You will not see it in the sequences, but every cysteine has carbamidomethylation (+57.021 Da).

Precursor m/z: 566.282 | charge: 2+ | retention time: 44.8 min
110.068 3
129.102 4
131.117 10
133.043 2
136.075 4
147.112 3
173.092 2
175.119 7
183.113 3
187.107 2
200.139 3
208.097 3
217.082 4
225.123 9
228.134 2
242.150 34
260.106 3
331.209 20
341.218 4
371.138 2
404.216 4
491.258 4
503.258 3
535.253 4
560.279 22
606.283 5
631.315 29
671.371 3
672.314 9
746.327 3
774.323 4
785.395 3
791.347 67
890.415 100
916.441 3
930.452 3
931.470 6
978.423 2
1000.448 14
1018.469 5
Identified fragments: 175.119 -> y1, 331.209 -> y3, 503.258 -> y5, 560.279 -> y6, 631.315 -> y7, 791.347 -> y8, 890.415 -> y9, 1018.469 -> y10, 242.150 -> b2, 341.218 -> b3, 774.323 -> y8-NH3, 225.123 -> b2-NH3, 200.139 -> int QV-CO, 228.134 -> int QV, 260.106 -> int VC, 133.043 -> Imm-C(cam)
Proposed sequence: IQVCAGGDVGR, 99%
Elemental formula: C45H78N16O16S; Backbone bonds with an ion: 8 of 10; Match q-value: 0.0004; Measured neutral mass: 1130.549 Da

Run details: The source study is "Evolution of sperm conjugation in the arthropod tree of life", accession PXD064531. Experimental condition: organism: Cuerna striata; material: spermatostyles (pooled from several males); extract: SDS-PAGE gel slice, in-gel tryptic digest; fraction: gel slice 4. The sample was digested using trypsin. Spectra from Orbitrap Fusion Lumos.